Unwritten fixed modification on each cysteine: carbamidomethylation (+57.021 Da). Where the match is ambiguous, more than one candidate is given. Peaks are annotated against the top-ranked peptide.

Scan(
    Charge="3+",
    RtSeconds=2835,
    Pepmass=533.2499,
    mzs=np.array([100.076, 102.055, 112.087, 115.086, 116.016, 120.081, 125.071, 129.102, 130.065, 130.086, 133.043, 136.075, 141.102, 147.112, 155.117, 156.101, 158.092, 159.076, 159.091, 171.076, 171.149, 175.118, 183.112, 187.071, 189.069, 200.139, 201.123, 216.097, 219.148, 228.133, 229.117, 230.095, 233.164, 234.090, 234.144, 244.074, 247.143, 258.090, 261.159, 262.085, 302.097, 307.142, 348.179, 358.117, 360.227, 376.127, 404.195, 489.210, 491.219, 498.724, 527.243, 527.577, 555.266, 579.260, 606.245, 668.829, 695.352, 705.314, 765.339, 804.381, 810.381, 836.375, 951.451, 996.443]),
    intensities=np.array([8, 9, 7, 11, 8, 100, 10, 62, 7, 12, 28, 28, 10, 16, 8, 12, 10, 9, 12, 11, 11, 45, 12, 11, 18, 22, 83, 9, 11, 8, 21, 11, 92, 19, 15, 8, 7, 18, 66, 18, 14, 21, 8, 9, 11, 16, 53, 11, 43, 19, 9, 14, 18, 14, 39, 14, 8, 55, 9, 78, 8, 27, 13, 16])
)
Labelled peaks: [(102.06, "imm. E"), (129.10, "y1-H2O"), (130.09, "y1-NH3"), (133.04, "a1"), (136.08, "imm. Y"), (147.11, "y1"), (234.09, "a2"), (244.07, "b2-H2O"), (262.09, "b2"), (302.10, "internal GED"), (307.14, "y2"), (348.18, "y5++"), (358.12, "b3-H2O"), (376.13, "b3"), (404.20, "y3"), (489.21, "b4"), (498.72, "y8++"), (527.24, "p-H2O+++"), (527.58, "p-NH3+++"), (555.27, "y9++"), (668.83, "y11++"), (695.35, "y5"), (810.38, "y6"), (996.44, "y8")]
Best hit: CTNLLGEDYKPCK
P(correct): 99%
Theoretical neutral mass: 1596.7276 Da
Mass error: +0.2 ppm
Cleavages seen: 9 of 12
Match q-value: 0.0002
Order taken from the database: C1-T2, G6-E7, Y9-K10

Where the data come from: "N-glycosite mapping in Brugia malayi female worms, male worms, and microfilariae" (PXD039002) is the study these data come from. Taxonomy: Brugia malayi. Experimental condition: material: microfilariae; time: microfilariae; treatment: PNGase F deglycosylation in 18O water; extract: total tryptic peptides (no enrichment). Peptides were produced with trypsin as the protease. Tandem mass spectra were obtained on Q Exactive by means of HCD fragmentation.